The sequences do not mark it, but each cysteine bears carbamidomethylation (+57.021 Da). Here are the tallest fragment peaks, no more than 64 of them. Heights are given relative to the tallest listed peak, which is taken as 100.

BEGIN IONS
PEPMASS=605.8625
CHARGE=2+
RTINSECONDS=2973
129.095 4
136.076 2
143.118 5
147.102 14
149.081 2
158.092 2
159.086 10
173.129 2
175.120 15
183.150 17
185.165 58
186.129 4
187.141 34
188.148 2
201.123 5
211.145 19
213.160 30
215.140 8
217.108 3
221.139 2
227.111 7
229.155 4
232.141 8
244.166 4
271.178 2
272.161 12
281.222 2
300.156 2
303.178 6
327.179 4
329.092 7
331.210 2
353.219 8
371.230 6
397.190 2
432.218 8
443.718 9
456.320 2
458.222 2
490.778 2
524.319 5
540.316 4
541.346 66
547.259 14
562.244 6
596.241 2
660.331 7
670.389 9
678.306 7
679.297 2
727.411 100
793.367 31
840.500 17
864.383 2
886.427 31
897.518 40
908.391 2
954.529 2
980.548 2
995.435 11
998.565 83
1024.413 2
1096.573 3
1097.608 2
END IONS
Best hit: LVTGIGEPLVGR
P(correct): 99%
Alternatives: none in contention
PTMs: none
Formula: C54H95N15O16
Mass error: +1.9 ppm
Bonds covered: 8 of 11
From protein: Molybdopterin-synthase adenylyltransferase (moeB, Q57G07)
Organism: Brucella abortus
Fragment assignments:
ion	m/z
y(7)	727.411
y(10)	998.565
y(5)	541.346
a(2)	185.165
y(9)	897.518
b(2)	213.160
internal PL	211.145
y(8)	840.500
internal PL-CO	183.150
y(1)	175.120
internal TGI	272.161
b(4)-H2O	353.219
y(2)	232.141
b(4)	371.230
y(5)-NH3	524.319
internal VT	201.123
y(11)-H2O²⁺	540.316
y(10)-H2O	980.548
internal VT-CO	173.129
y(1)-NH3	158.092
internal IGE	300.156
y(3)	331.210
y(10)-H2O²⁺	490.778

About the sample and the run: The origin of the sample is Brucella abortus. The protein sample was treated with trypsin for digestion. Source instrument: Q Exactive.